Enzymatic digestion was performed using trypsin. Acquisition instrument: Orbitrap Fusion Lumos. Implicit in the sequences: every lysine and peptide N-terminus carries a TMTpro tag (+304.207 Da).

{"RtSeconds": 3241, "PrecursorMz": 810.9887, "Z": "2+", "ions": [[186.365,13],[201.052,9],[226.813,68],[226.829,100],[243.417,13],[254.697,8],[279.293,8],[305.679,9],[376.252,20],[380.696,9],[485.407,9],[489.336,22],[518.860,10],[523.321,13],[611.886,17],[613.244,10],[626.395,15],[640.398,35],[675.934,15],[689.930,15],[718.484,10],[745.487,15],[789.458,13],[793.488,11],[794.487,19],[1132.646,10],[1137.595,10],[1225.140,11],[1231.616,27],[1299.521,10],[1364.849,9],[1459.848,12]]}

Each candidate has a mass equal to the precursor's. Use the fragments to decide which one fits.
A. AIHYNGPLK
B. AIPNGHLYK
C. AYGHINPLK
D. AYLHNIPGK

A, sequence AIHYNGPLK.

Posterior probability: 98%
Labelled peaks: b2 = 489.336, b1 = 376.252, b3 = 626.395, b4 = 789.458, y7 = 1132.646, y4 = 718.484